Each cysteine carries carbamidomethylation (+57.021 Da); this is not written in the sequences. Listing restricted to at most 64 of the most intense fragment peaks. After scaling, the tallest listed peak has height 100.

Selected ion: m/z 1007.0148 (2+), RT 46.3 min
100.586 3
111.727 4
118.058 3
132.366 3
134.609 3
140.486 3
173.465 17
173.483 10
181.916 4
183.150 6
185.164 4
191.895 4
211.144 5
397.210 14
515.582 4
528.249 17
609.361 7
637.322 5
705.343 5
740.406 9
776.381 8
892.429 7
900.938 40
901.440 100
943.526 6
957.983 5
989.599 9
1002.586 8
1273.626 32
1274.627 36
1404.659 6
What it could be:
#1 VLPIGEMPEGTIASNVEEK (0.90)
Mods: none
Formula: C87H145N21O31S
Mass error: +0.7 ppm
Cleavages seen: 5 of 18
Termini: one end was not made by the enzyme
Order not fixed by the main ion series: V1-L2, P3-E6, P8-I12, S14-K19
Fragment assignments: 185.16 = a2; 397.21 = int. PIGE; 528.25 = int. PIGEM; 609.36 = b6; 637.32 = y12++; 705.34 = y6; 740.41 = b7; 776.38 = y7; 892.43 = y17-NH3++; 900.94 = y17++; 1273.63 = y12; 1274.63 = y12 13C; 1404.66 = y13

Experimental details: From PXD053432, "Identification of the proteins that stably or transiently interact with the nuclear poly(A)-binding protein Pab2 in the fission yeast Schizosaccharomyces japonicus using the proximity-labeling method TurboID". Sample from Schizosaccharomyces japonicus. Conditions of this sample: material: vegetative cells; genotype: Pab2-TurboID fusion; treatment: bait: Pab2-TurboID proximity labeling; extract: streptavidin enrichment of biotinylated proteins. Cleaved with trypsin. The instrument was Orbitrap Fusion, and the fragmentation method was HCD.